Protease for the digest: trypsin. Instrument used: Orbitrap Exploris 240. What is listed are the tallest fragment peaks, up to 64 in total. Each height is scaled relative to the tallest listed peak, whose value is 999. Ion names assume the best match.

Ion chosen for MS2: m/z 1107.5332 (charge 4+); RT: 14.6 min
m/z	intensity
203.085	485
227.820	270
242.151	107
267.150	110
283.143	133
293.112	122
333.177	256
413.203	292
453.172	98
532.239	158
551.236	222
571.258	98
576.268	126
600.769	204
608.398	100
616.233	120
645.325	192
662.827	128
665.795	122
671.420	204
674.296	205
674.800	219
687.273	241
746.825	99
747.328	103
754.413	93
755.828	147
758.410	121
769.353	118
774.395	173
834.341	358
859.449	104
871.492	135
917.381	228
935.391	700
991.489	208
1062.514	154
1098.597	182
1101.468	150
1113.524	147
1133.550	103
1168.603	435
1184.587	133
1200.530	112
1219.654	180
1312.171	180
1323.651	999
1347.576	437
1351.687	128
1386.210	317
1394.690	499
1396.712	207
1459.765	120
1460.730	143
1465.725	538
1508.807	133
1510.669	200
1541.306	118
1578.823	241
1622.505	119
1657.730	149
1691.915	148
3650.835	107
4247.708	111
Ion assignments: y3 at 333.177, y7 at 774.395, y10 at 1113.524, y12 at 1323.651, y13 at 1394.690, y14 at 1465.725, y15 at 1578.823, y16 at 1691.915, y22^2 at 1168.603, y25^2 at 1312.171, b4 at 453.172, b5 at 616.233, b6 at 687.273, b7 at 834.341, b8 at 935.391, b12 at 1347.576, b12^2 at 674.296, b13 at 1510.669, b13^2 at 755.828, b14 at 1657.730, b8-H2O at 917.381, b10-H2O at 1101.468, b10-H2O^2 at 551.236, b11-H2O at 1200.530, b11-H2O^2 at 600.769, b13-H2O^2 at 746.825, internal EY at 293.112, internal PSVE at 413.203, internal PFSAE at 532.239, internal PSVEY at 576.268, internal PFSAEL at 645.325, b12^2 13C at 674.800, b13-H2O^2 13C at 747.328
Candidates, best first:
* ADHEYAFTPSVEYFFGETPFSAELLLAAPISHDVNLDGEK (high)
Chemical formula: C204H292N46O65
Calculated mass: 4426.0958 Da
Precursor mass error: +1.8 ppm
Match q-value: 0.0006
Precursor neutral mass: 4426.104 Da
Residues whose order the peaks leave open: A1-E4, P9-E12, G16-T18, P19-L24, P29-I30, S31-D33, V34-D37, G38-K40